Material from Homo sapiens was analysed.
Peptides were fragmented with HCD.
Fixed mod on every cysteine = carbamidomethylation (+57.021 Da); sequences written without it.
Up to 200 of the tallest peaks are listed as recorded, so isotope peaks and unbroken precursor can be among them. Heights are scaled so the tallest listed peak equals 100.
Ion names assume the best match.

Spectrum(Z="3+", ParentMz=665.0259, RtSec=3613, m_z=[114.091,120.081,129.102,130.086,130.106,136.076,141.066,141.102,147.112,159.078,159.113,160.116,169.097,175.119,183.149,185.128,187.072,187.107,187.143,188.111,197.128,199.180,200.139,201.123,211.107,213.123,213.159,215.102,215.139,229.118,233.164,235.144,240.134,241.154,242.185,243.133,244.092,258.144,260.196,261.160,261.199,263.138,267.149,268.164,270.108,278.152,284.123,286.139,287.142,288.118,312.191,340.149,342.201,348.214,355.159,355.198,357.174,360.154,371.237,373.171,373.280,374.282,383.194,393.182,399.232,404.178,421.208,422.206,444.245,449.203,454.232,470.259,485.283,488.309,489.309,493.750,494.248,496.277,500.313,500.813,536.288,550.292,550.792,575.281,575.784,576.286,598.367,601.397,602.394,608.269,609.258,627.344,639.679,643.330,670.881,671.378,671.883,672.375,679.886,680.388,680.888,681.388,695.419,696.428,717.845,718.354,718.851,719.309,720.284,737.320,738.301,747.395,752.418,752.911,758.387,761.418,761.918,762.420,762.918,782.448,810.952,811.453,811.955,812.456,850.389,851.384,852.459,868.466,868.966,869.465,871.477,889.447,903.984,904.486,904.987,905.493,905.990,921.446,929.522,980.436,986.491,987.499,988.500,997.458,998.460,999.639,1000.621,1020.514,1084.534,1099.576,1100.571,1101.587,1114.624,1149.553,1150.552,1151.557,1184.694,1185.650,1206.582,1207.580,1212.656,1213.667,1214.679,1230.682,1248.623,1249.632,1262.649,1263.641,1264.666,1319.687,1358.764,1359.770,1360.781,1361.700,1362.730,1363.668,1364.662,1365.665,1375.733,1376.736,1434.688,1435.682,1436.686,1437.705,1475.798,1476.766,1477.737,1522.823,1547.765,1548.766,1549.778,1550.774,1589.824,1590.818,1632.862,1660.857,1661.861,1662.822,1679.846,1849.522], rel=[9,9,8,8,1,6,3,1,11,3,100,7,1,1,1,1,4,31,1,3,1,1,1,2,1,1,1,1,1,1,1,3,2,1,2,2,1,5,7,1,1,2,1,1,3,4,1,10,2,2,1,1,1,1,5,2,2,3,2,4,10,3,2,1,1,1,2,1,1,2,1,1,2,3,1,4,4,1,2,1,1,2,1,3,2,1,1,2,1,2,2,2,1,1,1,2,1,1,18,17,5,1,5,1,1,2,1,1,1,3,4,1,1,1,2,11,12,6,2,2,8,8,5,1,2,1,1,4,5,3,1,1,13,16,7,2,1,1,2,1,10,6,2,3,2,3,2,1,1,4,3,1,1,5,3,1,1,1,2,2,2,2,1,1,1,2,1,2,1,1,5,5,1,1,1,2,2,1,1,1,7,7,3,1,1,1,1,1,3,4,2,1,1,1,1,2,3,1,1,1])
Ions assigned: 147.11 = y1; 260.20 = y2; 373.28 = y3; 187.14 = y3(2+); 488.31 = y4; 601.40 = y5; 500.31 = y8(2+); 1358.76 = y11; 679.89 = y11(2+); 761.42 = y12(2+); 810.95 = y13(2+); 868.47 = y14(2+); 903.98 = y15(2+); 187.11 = b2; 258.14 = b3; 373.17 = b4; 1263.64 = b11; 129.10 = y1-18; 130.09 = y1-17; 242.19 = y2-18; 670.88 = y11-18(2+); 671.38 = y11-17(2+); 752.42 = y12-18(2+); 169.10 = b2-18; 240.13 = b3-18; 355.16 = b4-18; 454.23 = b5-18; 159.11 = a2; 159.08 = internal-AD-28; 187.07 = internal-AD; 201.12 = internal-ID-28; 215.10 = internal-DV; 215.14 = internal-LE-28; 229.12 = internal-ID; 235.14 = internal-VY-28; 243.13 = internal-LE; 263.14 = internal-VY; 286.14 = internal-VAD; 342.20 = internal-IDL; 360.15 = internal-PFD; 399.23 = internal-RLE; 449.20 = internal-ADVY; 758.39 = internal-PFDRLE; 120.08 = Imm-F; 136.08 = Imm-Y; 130.11 = y1-18 M+1; 160.12 = a2 M+1; 188.11 = b2 M+1; 261.20 = y2 M+1; 287.14 = internal-VAD M+1; 374.28 = y3 M+1; 489.31 = y4 M+1; 500.81 = y8(2+) M+1; 671.88 = y11-17(2+) M+1; 680.39 = y11(2+) M+1; 680.89 = y11(2+) M+2; 681.39 = y11(2+) M+3; 761.92 = y12(2+) M+1; 762.42 = y12(2+) M+2; 762.92 = y12(2+) M+3; 811.45 = y13(2+) M+1; 811.96 = y13(2+) M+2; 812.46 = y13(2+) M+3; 868.97 = y14(2+) M+1; 869.47 = y14(2+) M+2; 904.49 = y15(2+) M+1; 904.99 = y15(2+) M+2; 905.49 = y15(2+) M+3; 1359.77 = y11 M+1; 1360.78 = y11 M+2
Rank 1: SVADVYPFDRLEIDLLK (firm, 99%)
Elemental formula: C92H145N21O28 | Precursor mass error: -0.5 ppm | Explained intensity: 67% | Bonds covered: 12 of 16 | Source protein: Vascular cell adhesion protein 1 (VCAM1, P19320) | Organism: Homo sapiens | Observed mass: 1992.056 Da | Order not shown by the fragments: S1-V2, P7-D9, R10-L11